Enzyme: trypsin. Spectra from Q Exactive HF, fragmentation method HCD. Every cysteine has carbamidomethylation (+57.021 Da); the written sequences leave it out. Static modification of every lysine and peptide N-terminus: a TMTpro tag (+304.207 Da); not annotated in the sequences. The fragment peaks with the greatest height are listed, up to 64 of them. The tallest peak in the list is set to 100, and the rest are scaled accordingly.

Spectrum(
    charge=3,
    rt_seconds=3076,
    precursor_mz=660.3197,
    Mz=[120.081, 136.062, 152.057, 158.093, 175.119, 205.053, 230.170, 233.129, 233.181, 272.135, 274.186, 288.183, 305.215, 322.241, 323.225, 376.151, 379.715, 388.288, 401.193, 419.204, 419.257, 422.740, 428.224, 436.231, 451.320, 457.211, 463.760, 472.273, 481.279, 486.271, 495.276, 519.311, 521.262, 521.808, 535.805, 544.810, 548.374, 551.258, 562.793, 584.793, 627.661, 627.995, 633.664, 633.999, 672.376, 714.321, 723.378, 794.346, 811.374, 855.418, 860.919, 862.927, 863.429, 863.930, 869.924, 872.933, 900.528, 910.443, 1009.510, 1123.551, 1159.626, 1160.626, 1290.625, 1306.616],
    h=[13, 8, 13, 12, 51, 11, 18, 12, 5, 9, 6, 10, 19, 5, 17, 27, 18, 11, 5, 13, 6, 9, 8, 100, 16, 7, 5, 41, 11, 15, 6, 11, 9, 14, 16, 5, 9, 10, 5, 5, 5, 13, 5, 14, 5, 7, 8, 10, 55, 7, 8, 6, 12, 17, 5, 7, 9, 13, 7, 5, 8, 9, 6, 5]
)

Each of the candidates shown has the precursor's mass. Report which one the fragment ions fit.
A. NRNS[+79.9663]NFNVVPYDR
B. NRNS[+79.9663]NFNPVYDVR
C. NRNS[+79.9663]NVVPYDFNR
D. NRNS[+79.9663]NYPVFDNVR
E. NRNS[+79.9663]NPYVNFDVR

NRNS[+79.9663]NVVPYDFNR, labeled C. The counts of b and y ions that match are 5 for A, 6 for B, 11 for C, 6 for D and 6 for E.

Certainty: near certain, 99%
Fragment assignments: 436.231 = y3 | 811.374 = y6 | 175.119 = y1 | 376.151 = internal-PYD | 305.215 = tag ion | 379.715 = b4-H3PO4++ | 535.805 = b7-H3PO4++ | 486.271 = b6-H3PO4++ | 120.081 = immonium F | 419.204 = y3-NH3 | 910.443 = y7 | 158.093 = y1-NH3 | 551.258 = y4 | 794.346 = y6-NH3 | 288.183 = b2++ | 272.135 = y2-NH3 | 723.378 = b10-H3PO4++ | 1009.510 = y8 | 714.321 = y5 | 419.257 = b1 | 584.793 = b7++ | 1306.616 = y11-H3PO4 | 627.661 = p-H3PO4+++ | 1123.551 = y9 | 672.376 = b3-NH3